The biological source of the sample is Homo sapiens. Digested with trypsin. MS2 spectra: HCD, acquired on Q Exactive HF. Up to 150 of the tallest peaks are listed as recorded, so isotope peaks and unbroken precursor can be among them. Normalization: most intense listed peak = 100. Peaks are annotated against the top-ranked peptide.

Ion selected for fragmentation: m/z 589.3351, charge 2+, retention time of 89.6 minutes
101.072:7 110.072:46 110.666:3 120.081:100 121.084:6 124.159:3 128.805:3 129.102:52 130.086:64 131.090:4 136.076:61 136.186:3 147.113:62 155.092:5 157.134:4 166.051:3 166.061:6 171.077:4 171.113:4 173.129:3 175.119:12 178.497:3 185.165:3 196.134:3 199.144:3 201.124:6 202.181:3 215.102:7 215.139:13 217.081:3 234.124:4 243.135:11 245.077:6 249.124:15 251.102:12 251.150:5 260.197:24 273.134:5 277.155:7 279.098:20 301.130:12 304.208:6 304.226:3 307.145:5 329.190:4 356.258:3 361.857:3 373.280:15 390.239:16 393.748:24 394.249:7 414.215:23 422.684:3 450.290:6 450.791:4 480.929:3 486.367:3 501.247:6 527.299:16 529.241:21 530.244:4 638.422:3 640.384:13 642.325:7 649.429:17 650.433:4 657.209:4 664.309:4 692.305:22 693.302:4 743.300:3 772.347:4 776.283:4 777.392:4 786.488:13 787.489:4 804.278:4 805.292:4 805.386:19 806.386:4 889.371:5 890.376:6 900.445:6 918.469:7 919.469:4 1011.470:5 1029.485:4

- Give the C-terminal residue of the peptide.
  Lysine, i.e. K.

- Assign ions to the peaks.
  * 110.072 = immonium H
* 129.102 = y1-H2O+
* 130.086 = y1-NH3+
* 131.090 = y1-NH3+ 13C
* 136.076 = immonium Y
* 147.113 = y1+
* 251.102 = a2+
* 251.150 = int IH
* 260.197 = y2+
* 273.134 = int HY-CO
* 277.155 = int YI
* 279.098 = b2+
* 301.130 = int HY
* 356.258 = y3-NH3+
* 373.280 = y3+
* 390.239 = int YIL
* 393.748 = y6++
* 394.249 = y6++ 13C
* 414.215 = int IHY
* 450.290 = y7++
* 450.791 = y7++ 13C
* 486.367 = y4+
* 501.247 = a4+
* 527.299 = int IHYI
* 529.241 = b4+
* 530.244 = b4+ 13C
* 649.429 = y5+
* 650.433 = y5+ 13C
* 664.309 = a5+
* 692.305 = b5+
* 777.392 = a6+
* 786.488 = y6+
* 787.489 = y6+ 13C
* 805.386 = b6+
* 806.386 = b6+ 13C
* 918.469 = b7+
* 919.469 = b7+ 13C

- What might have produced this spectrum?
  {"YDIHYILIK": 0.99}

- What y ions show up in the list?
  y1, y2, y3, y4, y5, y6 and y7.

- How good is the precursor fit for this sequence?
  theoretical_mz=589.3344; error=+1.1 ppm.

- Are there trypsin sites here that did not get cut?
  Count: 0.

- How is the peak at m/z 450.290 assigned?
  For m/z 450.290, the assignment is y7++: the last 7 residues (IHYILIK), charge 2+.